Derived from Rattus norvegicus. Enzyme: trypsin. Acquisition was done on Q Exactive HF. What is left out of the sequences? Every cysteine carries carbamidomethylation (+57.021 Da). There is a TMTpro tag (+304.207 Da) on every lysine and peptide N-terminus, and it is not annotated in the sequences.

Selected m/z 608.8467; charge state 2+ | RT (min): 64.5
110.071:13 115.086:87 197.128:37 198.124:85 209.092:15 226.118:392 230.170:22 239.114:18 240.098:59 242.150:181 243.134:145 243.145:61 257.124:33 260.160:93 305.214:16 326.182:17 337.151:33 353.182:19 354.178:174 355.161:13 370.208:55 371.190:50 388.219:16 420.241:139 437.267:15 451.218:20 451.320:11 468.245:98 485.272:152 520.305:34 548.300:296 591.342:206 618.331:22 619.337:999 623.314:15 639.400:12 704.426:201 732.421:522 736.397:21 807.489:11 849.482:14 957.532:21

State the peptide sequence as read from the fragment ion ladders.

For precursor m/z 608.8467 and charge 2+: neutral mass 1215.679 Da.

In the y series, reading runs from the C-terminus and begins at water plus a proton (19.018):
y2 260.160: +241.142 = possibly L/I + Q
y3 388.219: +128.059 = Q
y4 485.272: +97.053 = P
Gap from the last y ion to MH+: 731.41 = residues left unassigned

Reading from the N-terminal end, the b series starts at a proton (1.007):
b1 420.241: +419.234 = D with the terminal +304.21
b2 548.300: +128.059 = Q
b3 619.337: +71.037 = A
b4 732.421: +113.084 = L/I
b6 957.532: +225.111 = possibly P + Q
From the last b ion to the whole peptide (MH+, less water): 241.14 = possibly L/I + Q

The steps fix DQALPQ<241.142>, where a mass stands for residues that they leave open. Read L as L or I.

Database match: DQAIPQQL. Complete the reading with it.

241.142: QL, 241.143 by calculation
Peptide mass: 1215.678 Da (calculated).

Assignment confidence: 99%
Assigned peaks:
260.160  y2
388.219  y3
485.272  y4
420.241  b1
548.300  b2
619.337  b3
732.421  b4
957.532  b6
242.150  y2-H2O
243.134  y2-NH3
370.208  y3-H2O
371.190  y3-NH3
468.245  y4-NH3
520.305  a2
591.342  a3
704.426  a4
198.124  int PQ-CO
226.118  int PQ
257.124  int QQ
354.178  int PQQ
305.214  whole tag